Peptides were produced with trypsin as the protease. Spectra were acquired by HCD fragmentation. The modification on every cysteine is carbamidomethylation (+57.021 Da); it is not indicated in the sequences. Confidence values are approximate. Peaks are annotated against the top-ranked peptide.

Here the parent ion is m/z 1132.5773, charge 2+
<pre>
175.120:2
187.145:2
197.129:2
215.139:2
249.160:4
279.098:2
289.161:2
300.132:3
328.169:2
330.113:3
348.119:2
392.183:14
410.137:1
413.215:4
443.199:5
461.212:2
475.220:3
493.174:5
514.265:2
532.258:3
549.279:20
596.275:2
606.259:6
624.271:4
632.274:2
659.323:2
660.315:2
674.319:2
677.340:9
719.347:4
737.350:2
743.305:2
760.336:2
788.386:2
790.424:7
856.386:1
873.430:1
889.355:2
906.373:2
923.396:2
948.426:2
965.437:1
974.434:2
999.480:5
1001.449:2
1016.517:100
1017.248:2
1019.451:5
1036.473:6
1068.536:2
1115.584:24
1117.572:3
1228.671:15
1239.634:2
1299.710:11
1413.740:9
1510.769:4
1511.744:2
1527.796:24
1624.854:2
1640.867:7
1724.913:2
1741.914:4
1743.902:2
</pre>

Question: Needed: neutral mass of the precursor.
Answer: 2263.140 Da, where the mass equals 2 times (m/z − 1.00728).

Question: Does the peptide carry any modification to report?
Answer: No modifications to list.

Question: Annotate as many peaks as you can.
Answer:
175.120  y1
289.161  y2
549.279  y4
677.340  y5
790.424  y6
1016.517  y8
1115.584  y9
1228.671  y10
1299.710  y11
1413.740  y12
1527.796  y13
1640.867  y14
1741.914  y15
392.183  b3
624.271  b5
737.350  b6
965.437  b8
1036.473  b9
532.258  y4-NH3
660.315  y5-NH3
999.480  y8-NH3
1510.769  y13-NH3
1724.913  y15-NH3
606.259  b5-H2O
719.347  b6-H2O
948.426  b8-NH3
1019.451  b9-NH3
249.160  a2
596.275  a5
187.145  internal-TI-CO
197.129  internal-VP
215.139  internal-TI
279.098  internal-YD
300.132  internal-NNA
410.137  internal-YDM
413.215  internal-INNA

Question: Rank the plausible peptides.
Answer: IYDMTINNALVPEIQPYNR, probability 99%

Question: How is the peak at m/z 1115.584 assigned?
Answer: The identity of the m/z 1115.584 peak is y9: the last 9 residues (VPEIQPYNR), charge 1+.